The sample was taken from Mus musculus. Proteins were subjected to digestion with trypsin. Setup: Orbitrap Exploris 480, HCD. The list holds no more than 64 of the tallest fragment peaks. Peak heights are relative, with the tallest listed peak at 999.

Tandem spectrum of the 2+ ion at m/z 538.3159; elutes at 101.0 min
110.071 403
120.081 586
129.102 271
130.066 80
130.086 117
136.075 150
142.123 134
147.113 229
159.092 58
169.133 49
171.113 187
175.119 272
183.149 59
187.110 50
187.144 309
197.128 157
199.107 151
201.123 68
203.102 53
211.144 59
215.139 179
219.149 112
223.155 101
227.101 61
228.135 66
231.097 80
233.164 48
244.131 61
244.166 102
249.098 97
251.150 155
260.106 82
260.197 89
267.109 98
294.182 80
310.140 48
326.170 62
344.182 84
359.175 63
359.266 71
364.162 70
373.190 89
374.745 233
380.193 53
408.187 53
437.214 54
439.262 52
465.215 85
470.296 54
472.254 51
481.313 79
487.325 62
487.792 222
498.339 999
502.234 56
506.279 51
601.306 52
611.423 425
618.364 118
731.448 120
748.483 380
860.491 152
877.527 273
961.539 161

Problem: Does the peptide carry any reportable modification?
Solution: No, there is none to report.

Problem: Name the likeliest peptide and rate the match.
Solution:
1. TPEHLPLLR: 98%

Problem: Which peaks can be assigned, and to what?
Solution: H immonium at 110.07 | a2 at 171.11 | y1 at 175.12 | internal-LP-CO at 183.15 | b2 at 199.11 | internal-LP at 211.14 | internal-HL-CO at 223.16 | internal-PE at 227.10 | internal-EH-H2O at 249.10 | internal-HL at 251.15 | internal-EH at 267.11 | b3-H2O at 310.14 | internal-PEH at 364.16 | y6 2+ at 374.75 | internal-EHL at 380.19 | y7 2+ at 439.26 | y4-NH3 at 481.31 | y8 2+ at 487.79 | y4 at 498.34 | y5 at 611.42 | y6 at 748.48 | y7-NH3 at 860.49 | y7 at 877.53
Likely co-fragmented peptide: ITELMQVLK/2 at m/z 537.82, with y1 at 147.11 | b2 at 215.14 | y2 at 260.20 | b3 at 344.18 | y3 at 359.27 | y4 at 487.33 | y5 at 618.36 | y6 at 731.45 | y8 at 961.54